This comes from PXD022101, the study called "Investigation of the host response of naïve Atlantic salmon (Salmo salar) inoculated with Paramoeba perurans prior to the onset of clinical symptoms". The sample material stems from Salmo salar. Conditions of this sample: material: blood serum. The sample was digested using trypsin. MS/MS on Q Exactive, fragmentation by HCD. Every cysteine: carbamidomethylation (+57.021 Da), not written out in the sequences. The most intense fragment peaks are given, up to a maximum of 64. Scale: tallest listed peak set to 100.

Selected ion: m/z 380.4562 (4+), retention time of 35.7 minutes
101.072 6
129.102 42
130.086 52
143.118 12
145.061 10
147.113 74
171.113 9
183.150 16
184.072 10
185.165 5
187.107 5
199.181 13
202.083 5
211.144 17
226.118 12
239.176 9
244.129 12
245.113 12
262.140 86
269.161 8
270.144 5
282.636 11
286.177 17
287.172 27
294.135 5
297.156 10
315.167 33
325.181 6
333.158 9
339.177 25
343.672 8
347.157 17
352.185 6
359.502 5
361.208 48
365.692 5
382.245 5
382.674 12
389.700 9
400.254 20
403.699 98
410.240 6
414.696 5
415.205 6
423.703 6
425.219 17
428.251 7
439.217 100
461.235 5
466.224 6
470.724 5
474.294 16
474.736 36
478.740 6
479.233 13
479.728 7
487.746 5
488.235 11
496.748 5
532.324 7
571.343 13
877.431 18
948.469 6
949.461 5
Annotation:
ion	m/z
y1 +K	147.11
y2 +D	262.14
y3 +V	361.21
y4 +L	474.29
y5 +P	571.34
y5 2+	286.18
b2 +IG	171.11
b4 +SG	315.17
b5 +L	428.25
b9	877.43
b10 +A	948.47
y1-H2O	129.10
y1-NH3	130.09
y2-H2O	244.13
y2-NH3	245.11
y9-H2O 2+	487.75
b4-H2O	297.16
b5-H2O	410.24
a2	143.12
a4	287.17
a5	400.25
int. GS	145.06
int. PL-CO	183.15
int. GSG-H2O	184.07
int. GSG	202.08
int. PL	211.14
imm. Q	101.07
Best match: IGSGLVQEAAPLVDK and a sodium ion in place of a proton (+21.982 Da), position not fixed by the fragments (0.90)
Measured neutral mass: 1517.796 Da